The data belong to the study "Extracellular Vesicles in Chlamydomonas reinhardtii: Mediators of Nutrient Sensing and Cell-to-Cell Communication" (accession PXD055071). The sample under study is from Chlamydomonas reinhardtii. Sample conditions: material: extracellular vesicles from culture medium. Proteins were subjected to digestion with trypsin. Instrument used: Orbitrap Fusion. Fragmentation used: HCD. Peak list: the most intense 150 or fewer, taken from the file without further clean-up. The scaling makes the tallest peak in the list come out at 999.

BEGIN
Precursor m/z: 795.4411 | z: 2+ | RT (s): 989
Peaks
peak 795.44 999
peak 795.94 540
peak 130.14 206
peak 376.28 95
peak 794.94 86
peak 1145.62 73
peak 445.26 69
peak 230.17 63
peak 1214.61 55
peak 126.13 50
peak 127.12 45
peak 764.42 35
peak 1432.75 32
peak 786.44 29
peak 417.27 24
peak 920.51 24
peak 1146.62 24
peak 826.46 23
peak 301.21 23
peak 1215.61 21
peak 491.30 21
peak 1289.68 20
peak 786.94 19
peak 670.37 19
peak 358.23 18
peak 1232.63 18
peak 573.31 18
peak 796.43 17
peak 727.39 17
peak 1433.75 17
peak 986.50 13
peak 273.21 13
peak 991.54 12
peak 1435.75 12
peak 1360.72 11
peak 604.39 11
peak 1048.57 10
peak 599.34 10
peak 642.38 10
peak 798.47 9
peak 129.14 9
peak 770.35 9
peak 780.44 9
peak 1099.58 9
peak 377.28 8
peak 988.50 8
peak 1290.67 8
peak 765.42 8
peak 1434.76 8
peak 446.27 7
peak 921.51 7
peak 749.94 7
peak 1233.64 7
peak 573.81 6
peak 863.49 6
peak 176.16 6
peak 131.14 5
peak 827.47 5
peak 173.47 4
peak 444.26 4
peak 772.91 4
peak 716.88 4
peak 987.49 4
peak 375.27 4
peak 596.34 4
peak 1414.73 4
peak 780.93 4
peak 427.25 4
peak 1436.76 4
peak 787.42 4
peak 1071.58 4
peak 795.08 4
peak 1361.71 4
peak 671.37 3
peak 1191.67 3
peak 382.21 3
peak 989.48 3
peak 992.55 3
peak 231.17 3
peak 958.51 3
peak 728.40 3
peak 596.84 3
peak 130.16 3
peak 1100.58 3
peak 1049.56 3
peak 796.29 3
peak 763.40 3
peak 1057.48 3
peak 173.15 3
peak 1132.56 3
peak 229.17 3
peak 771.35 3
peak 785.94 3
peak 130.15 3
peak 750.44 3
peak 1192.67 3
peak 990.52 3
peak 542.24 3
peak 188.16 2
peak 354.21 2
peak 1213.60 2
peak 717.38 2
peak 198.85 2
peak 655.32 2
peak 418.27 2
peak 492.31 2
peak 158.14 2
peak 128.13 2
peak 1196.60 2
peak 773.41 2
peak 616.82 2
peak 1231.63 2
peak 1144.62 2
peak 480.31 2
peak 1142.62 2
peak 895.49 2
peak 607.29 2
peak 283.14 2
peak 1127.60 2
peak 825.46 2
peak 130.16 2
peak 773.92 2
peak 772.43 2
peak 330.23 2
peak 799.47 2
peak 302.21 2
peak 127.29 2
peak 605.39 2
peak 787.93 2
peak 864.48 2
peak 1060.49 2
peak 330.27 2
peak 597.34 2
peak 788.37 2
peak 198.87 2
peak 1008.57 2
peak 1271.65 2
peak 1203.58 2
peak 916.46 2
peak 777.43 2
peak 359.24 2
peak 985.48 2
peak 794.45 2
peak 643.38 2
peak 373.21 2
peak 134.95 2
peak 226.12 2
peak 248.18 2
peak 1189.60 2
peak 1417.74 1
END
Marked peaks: 795.44 -> parent^2, 795.94 -> parent^2 13C, 130.14 -> reporter, 376.28 -> y1, 1145.62 -> y9, 445.26 -> b3, 230.17 -> tag ion, 1214.61 -> b11, 126.13 -> reporter, 127.12 -> reporter, 764.42 -> y4, 786.44 -> parent-H2O^2, 417.27 -> a3, 920.51 -> y6, 1146.62 -> y9 13C, 826.46 -> b8, 301.21 -> b1, 1215.61 -> b11 13C, 491.30 -> y2, 1289.68 -> y11, 786.94 -> parent-H2O^2 13C, 670.37 -> b6, 358.23 -> b2, 573.31 -> y9^2, 727.39 -> b7, 986.50 -> b9, 273.21 -> a1, 991.54 -> y7, 604.39 -> y3, 1048.57 -> y8, 599.34 -> b5, 642.38 -> a6, 798.47 -> a8, 129.14 -> reporter, 1099.58 -> b10, 377.28 -> y1 13C, 1290.67 -> y11 13C, 765.42 -> y4 13C, 446.27 -> b3 13C, 921.51 -> y6 13C, 573.81 -> y9^2 13C, 863.49 -> y5, 131.14 -> reporter, 827.47 -> b8 13C, 987.49 -> b9 13C, 427.25 -> b3-H2O, 1071.58 -> a10, 671.37 -> b6 13C, 382.21 -> internal PGAGV, 992.55 -> y7 13C, 231.17 -> tag ion 13C, 728.40 -> b7 13C, 1100.58 -> b10 13C, 1049.56 -> y8 13C, 542.24 -> internal PGAGVC(+57.02), 418.27 -> a3 13C, 492.31 -> y2 13C, 128.13 -> reporter, 1196.60 -> b11-H2O, 616.82 -> y10^2, 283.14 -> internal PGAG, 1127.60 -> y9-H2O, 330.23 -> a2, 799.47 -> a8 13C, 302.21 -> b1 13C, 605.39 -> y3 13C, 1271.65 -> y11-H2O, 643.38 -> a6 13C, 226.12 -> internal PGA
Likeliest peptide: (+229.16)-AGSPGAGVC(+57.02)IDK(+229.16)
Match confidence: 0.99
Could also be: none
Modifications: a TMT 6/10/11-plex tag on the N-terminus, carbamidomethylation on C9 and a TMT 6/10/11-plex tag on K12; Monoisotopic mass: 1588.8649 Da; Matched intensity: 87%; Bonds covered: 11 of 11; Residues the ladder does not order: none